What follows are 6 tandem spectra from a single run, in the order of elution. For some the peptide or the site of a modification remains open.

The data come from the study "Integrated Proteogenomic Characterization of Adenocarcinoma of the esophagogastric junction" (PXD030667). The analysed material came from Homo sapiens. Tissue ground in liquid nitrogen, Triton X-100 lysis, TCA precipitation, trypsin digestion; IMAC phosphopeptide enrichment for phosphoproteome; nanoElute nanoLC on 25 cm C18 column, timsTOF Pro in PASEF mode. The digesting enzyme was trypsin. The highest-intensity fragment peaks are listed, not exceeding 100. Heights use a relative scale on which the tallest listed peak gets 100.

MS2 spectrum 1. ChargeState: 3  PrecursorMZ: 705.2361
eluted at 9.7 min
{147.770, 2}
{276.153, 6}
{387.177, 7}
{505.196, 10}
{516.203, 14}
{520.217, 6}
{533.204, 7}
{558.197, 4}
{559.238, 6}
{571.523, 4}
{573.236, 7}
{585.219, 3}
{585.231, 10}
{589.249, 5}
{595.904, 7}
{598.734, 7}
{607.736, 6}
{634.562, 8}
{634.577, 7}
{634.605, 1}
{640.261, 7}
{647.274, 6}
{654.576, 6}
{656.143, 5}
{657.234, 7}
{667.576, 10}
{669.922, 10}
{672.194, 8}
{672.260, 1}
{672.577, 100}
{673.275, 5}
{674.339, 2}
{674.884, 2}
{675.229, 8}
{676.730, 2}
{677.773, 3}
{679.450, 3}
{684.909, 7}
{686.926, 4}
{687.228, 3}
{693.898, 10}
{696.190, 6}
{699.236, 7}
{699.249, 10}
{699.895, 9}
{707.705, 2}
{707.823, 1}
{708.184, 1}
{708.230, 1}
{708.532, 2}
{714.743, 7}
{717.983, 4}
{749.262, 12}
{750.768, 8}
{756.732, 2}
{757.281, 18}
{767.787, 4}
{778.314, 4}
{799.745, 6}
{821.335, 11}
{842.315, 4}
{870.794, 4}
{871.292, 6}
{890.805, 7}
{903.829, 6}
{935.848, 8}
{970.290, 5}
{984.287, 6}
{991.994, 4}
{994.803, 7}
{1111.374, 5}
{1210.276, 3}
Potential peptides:
1) DREDS(+79.97)PERC(+57.02)SDS(+79.97)DEEK: 0.55
2) DREDSPERC(+57.02)S(+79.97)DS(+79.97)DEEK: 0.40
Protein's organism: Homo sapiens
Assignments, taking the likeliest candidate: 276.153 = y2 +EK | 520.217 = y4 +DE | 687.228 = y5 +S(+79.97) | 799.745 = y12(2+) | 516.203 = b4 | 533.204 = b8(2+) | 984.287 = b15(2+) | 387.177 = y3-H2O | 589.249 = y5-H3PO4 | 750.768 = y12-H3PO4(2+) | 585.231 = b5-H3PO4 | 607.736 = b10-H3PO4(2+) | 870.794 = b14-H3PO4(2+) | 672.577 = p-H3PO4(3+) | 699.236 = p-H2O(3+) | 871.292 = b14-H3PO4(2+)+i

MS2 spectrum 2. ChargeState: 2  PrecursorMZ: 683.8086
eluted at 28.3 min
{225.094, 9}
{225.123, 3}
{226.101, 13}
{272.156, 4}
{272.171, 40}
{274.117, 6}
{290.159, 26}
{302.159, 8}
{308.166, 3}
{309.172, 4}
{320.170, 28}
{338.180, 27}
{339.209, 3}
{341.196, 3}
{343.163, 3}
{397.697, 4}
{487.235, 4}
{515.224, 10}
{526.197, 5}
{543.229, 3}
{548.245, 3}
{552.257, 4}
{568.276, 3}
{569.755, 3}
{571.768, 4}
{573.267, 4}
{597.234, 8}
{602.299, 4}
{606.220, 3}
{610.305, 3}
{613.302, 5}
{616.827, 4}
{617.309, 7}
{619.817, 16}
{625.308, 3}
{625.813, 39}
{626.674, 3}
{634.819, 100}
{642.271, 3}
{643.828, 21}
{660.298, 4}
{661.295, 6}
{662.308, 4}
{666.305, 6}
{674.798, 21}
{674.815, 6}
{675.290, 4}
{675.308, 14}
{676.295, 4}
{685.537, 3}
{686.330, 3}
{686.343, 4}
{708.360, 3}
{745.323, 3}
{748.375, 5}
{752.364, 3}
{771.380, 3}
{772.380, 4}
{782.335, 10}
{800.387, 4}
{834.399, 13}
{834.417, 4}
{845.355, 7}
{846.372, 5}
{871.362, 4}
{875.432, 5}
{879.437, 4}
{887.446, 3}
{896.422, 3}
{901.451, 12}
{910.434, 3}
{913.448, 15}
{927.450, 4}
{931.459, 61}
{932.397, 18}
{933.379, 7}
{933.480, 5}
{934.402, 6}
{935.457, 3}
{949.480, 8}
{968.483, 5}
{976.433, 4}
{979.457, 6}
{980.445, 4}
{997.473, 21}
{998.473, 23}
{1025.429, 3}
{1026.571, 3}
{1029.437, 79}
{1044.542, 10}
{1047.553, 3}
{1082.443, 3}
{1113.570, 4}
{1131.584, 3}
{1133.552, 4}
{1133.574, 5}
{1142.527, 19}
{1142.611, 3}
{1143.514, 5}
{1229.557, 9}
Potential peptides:
1) HSLPSTFASS(+79.97)PR: 0.95
Modifications: phosphorylation on S10; Chemical formula: C56H88N17O21P; Calculated monoisotopic mass: 1365.6078 Da; Cleavages seen: 8 of 11; Protein's organism: Homo sapiens; Order taken from the database: T6-F7, S9-S10, P11-R12
Assignments: 272.171 = y2 +PR | 526.197 = y4 +SS(+79.97) | 597.234 = y5 +A | 845.355 = y7 +TF | 932.397 = y8 +S | 1029.437 = y9 +P | 515.224 = y9(2+) | 1142.527 = y10 +L | 571.768 = y10(2+) | 1229.557 = y11 +S | 338.180 = b3 +HSL | 341.196 = y3-H3PO4 | 834.417 = y8-H3PO4 | 931.459 = y9-H3PO4 | 1044.542 = y10-H3PO4 | 1131.584 = y11-H3PO4 | 320.170 = b3-H2O | 752.364 = b7-H2O | 910.434 = b9-H2O | 997.473 = b10-H3PO4 | 634.819 = p-H3PO4(2+) | 674.798 = p-H2O(2+) | 675.290 = p-NH3(2+) | 998.473 = b10-H3PO4+i

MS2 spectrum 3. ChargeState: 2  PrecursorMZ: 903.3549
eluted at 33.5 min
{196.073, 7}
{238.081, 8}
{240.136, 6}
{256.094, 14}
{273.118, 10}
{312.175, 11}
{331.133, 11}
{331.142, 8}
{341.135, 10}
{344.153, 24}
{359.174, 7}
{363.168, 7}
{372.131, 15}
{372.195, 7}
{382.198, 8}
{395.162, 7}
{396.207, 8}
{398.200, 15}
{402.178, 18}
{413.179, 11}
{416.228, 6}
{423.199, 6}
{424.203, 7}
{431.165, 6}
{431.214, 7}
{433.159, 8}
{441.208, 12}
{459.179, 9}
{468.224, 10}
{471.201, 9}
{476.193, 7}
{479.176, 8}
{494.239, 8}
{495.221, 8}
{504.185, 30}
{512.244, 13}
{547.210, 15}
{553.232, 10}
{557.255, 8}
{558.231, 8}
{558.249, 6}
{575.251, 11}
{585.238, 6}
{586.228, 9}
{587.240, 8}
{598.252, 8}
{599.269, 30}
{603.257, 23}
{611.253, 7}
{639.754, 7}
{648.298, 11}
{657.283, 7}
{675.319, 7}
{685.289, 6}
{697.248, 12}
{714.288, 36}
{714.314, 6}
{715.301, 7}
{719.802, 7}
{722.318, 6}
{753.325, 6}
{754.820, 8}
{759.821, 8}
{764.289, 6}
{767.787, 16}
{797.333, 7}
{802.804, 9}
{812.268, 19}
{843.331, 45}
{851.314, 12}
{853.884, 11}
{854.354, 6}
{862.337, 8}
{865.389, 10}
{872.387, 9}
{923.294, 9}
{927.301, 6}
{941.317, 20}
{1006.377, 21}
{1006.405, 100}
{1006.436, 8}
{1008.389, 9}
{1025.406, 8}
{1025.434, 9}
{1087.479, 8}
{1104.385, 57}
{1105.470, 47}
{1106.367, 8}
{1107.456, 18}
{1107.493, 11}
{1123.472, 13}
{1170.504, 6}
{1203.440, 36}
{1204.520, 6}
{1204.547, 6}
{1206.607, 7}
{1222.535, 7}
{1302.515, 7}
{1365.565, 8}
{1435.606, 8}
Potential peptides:
1) NSAAC(+57.02)VVYEDMSHS(+79.97)R: 0.90
2) NSAAC(+57.02)VVYEDMS(+79.97)HSR: 0.10
Modifications: carbamidomethylation on C5 and phosphorylation on S14; Chemical formula: C69H109N22O29PS2; Calculated monoisotopic mass: 1804.6910 Da; Cleavages seen: 10 of 14; Protein's organism: Homo sapiens; Order taken from the database: N1-S2, M11-S12, H13-R15
Assignments, taking the likeliest candidate: 479.176 = y3 +HS(+79.97)R | 697.248 = y5 +MS | 812.268 = y6 +D | 941.317 = y7 +E | 1104.385 = y8 +Y | 1203.440 = y9 +V | 1302.515 = y10 +V | 802.804 = y13(2+) +AAC(+57.02) | 273.118 = b3 +NSA | 344.153 = b4 +A | 504.185 = b5 +C(+57.02) | 603.257 = b6 +V | 865.389 = b8 +VY | 468.224 = y4-H3PO4 | 599.269 = y5-H3PO4 | 714.288 = y6-H3PO4 | 843.331 = y7-H3PO4 | 923.294 = y7-H2O | 1006.405 = y8-H3PO4 | 1105.470 = y9-H3PO4 | 553.232 = y9-H3PO4(2+) | 1204.547 = y10-H3PO4 | 1435.606 = y12-H3PO4 | 797.333 = y14-H3PO4(2+) | 256.094 = b3-NH3 | 585.238 = b6-H2O | 586.228 = b6-NH3 | 685.289 = b7-NH3 | 476.193 = a5 | 854.354 = p-H3PO4(2+) | 331.142 = int AC(+57.02)V | 359.174 = int C(+57.02)VV | 402.178 = int AAC(+57.02)V

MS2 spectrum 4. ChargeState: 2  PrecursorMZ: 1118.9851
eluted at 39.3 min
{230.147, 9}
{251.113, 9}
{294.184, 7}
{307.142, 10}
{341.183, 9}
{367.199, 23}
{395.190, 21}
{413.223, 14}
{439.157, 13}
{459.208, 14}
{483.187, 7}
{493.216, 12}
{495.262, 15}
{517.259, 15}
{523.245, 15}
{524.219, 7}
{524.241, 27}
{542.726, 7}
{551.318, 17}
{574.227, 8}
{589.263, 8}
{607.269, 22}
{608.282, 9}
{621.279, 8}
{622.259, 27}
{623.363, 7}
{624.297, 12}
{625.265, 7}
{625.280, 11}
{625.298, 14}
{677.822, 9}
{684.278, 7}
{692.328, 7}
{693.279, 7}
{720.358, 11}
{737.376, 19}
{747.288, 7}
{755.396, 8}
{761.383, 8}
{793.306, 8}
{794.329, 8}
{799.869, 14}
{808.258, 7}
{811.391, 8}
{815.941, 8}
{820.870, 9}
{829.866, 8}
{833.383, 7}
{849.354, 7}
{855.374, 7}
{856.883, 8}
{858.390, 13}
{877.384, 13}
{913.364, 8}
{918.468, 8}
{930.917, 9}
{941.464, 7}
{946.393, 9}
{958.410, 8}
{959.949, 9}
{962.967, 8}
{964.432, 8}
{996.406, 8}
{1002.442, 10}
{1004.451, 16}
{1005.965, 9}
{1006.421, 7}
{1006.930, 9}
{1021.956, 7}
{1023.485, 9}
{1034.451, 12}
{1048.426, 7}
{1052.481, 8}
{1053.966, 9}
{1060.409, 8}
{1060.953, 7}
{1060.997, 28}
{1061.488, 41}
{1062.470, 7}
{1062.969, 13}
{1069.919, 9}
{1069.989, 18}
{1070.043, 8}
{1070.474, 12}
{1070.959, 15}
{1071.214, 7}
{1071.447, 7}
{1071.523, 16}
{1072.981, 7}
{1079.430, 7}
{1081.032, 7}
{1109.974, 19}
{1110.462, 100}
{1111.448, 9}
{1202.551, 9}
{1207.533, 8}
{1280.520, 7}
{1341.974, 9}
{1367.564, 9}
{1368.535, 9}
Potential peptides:
1) QPSVETLDS(+79.97)PTGSHVEWC(+57.02)K: 0.60
2) QPSVETLDSPT(+79.97)GSHVEWC(+57.02)K: 0.30
3) QPSVETLDSPTGS(+79.97)HVEWC(+57.02)K: 0.05
Protein's organism: Homo sapiens
Assignments, taking the likeliest candidate: 307.142 = y2 +C(+57.02)K | 493.216 = y3 +W | 622.259 = y4 +E | 858.390 = y6 +HV | 1002.442 = y8 +GS | 1367.564 = y11 +S(+79.97)PT | 684.278 = y11(2+) | 913.364 = y15(2+) | 1006.421 = y17(2+) +SV | 755.396 = b7 | 799.869 = y14-H3PO4(2+) | 1005.965 = y18-H3PO4(2+) | 395.190 = b4-NH3 | 523.245 = b5-H2O | 524.241 = b5-NH3 | 624.297 = b6-H2O | 625.280 = b6-NH3 | 737.376 = b7-H2O | 1069.989 = p-H3PO4(2+) | 1109.974 = p-H2O(2+) | 1110.462 = p-NH3(2+) | 459.208 = int ETLD | 1006.930 = y17(2+)+i

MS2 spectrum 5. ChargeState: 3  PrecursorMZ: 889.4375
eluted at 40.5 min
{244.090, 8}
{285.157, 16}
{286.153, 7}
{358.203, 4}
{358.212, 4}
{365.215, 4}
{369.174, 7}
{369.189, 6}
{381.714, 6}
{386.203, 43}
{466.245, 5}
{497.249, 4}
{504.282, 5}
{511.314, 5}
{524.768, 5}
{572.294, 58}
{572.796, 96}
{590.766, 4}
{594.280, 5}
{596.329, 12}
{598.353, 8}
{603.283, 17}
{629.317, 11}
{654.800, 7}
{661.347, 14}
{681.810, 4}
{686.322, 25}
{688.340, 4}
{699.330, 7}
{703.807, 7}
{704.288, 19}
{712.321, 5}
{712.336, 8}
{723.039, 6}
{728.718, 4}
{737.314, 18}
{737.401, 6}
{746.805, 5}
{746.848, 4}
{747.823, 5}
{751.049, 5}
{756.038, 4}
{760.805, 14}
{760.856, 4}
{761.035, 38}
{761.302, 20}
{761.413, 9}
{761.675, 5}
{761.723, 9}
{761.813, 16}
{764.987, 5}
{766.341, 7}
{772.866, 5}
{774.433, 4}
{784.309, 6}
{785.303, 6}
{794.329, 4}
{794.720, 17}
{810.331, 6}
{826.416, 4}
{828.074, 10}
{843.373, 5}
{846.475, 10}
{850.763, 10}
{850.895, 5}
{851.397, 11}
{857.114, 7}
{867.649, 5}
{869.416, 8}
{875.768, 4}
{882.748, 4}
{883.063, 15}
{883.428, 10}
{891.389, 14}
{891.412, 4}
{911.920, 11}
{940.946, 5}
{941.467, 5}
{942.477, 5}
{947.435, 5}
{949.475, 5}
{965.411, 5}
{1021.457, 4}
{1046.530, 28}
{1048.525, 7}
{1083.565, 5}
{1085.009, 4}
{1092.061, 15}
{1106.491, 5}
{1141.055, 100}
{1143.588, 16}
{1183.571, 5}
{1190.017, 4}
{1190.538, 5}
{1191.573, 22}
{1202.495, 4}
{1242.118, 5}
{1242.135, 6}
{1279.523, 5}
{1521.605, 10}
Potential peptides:
1) ANVTPQSSSELRPTTT(+79.97)AALASGVEAK: 0.30
2) ANVTPQSSSELRPTT(+79.97)TAALASGVEAK: 0.10
3) ANVTPQSSSELRPT(+79.97)TTAALASGVEAK: 0.05
4) ANVTPQSSS(+79.97)ELRPTTTAALASGVEAK: 0.05
5) anything else: 0.50
Assignments, taking the likeliest candidate: 661.347 = y7 | 774.433 = y8 +L | 941.467 = y18(2+) | 1141.055 = y22(2+) | 1191.573 = y23(2+) +T | 794.720 = y23(3+) | 285.157 = b3 +ANV | 386.203 = b4 +T | 1092.061 = y22-H3PO4(2+) | 369.174 = b4-NH3 | 883.428 = p-H2O(3+)

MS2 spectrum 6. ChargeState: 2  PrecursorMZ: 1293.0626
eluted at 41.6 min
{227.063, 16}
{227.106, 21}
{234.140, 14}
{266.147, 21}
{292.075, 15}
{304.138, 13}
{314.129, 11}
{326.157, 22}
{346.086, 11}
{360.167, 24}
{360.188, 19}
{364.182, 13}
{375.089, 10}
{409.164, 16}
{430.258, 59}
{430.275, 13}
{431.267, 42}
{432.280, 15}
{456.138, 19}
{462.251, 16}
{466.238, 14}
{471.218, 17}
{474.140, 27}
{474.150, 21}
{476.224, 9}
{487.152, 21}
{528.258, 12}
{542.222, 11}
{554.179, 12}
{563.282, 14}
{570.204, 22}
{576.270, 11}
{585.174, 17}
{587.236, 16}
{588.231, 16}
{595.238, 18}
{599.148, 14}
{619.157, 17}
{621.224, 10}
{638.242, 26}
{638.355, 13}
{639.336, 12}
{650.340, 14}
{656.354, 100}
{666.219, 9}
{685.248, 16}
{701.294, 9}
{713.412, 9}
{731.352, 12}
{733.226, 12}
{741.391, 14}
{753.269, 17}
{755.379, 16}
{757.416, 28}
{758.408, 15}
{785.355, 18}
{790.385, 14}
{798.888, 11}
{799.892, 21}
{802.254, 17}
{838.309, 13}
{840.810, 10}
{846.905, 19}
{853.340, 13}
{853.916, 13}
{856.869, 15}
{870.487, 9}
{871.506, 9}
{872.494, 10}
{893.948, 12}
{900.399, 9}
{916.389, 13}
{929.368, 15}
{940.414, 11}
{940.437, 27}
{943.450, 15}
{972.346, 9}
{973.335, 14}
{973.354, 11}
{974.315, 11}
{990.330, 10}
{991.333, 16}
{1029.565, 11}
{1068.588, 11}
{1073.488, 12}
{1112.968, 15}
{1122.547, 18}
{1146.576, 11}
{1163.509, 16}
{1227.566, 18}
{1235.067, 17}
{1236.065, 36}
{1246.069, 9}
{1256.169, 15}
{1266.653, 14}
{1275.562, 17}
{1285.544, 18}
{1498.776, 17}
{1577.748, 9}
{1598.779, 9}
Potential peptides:
1) QDDDLNC(+57.02)EPLS(+79.97)PHNITPEPVSK: 0.90
Modifications: carbamidomethylation on C7 and phosphorylation on S11; Chemical formula: C105H166N29O43PS; Calculated monoisotopic mass: 2584.1153 Da; Cleavages seen: 8 of 21; Protein's organism: Homo sapiens; Order taken from the database: Q1-D4, N6-E8, P9-N14, P17-E18, P19-V20, S21-K22
Assignments: 234.140 = y2 +SK | 430.258 = y4 +PV | 656.354 = y6 +PE | 757.416 = y7 +T | 870.487 = y8 +I | 474.150 = b4 | 587.236 = b5 +L | 990.330 = b8 +NC(+57.02)E | 638.355 = y6-H2O | 639.336 = y6-NH3 | 1577.748 = y14-H2O | 853.916 = y15-H2O(2+) | 893.948 = y16-H3PO4(2+) | 1122.547 = y20-H3PO4(2+) | 227.063 = b2-NH3 | 456.138 = b4-H2O | 570.204 = b5-NH3 | 972.346 = b8-H2O | 973.335 = b8-NH3 | 916.389 = b16-H3PO4(2+) | 346.086 = int DDD | 466.238 = int HNIT | 973.354 = b8-H2O+i